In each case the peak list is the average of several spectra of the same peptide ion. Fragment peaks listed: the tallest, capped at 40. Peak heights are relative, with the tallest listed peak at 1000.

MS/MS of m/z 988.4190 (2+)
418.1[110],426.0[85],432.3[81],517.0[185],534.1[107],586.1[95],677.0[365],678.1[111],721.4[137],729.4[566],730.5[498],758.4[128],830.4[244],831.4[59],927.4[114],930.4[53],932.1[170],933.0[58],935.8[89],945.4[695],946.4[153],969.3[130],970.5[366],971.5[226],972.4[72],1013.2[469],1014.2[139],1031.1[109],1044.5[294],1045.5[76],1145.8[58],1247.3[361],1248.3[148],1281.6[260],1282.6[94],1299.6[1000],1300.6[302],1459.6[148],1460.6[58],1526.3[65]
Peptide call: C[Pyro-carbamidomethyl]NC[Carbamidomethyl]VC[Carbamidomethyl]PGTVDTPSLQER, probability 0.99
Protein: Dehydrogenase/reductase SDR family member 6 (Bdh2, D4A1J4) | Protein positions: 172-188 | Species: Rattus norvegicus | Residues whose order the peaks leave open: C1-C3, P6-T8, P12-L14, Q15-R17
Peak identities: b3 at 418.1, y3 at 432.3, b4 at 517.0, b5 at 677.0, b5 M+1 at 678.1, y13-H2O++ at 721.4, y6 at 729.4, y7 at 830.4, y7 M+1 at 831.4, y8-H2O at 927.4, b8 at 932.1, b8 M+1 at 933.0, y8 at 945.4, y8 M+1 at 946.4, b9-H2O at 1013.2, b9-H2O M+1 at 1014.2, b9 at 1031.1, y9 at 1044.5, y9 M+1 at 1045.5, b11 at 1247.3, b11 M+1 at 1248.3, y12-H2O at 1281.6, y12-H2O M+1 at 1282.6, y12 at 1299.6, y12 M+1 at 1300.6, y13 at 1459.6, y13 M+1 at 1460.6, b14-H2O at 1526.3

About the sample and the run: The origin of the sample is Rattus norvegicus. Fragmentation type: CID. The fragment scans are low resolution (about ±0.5 m/z).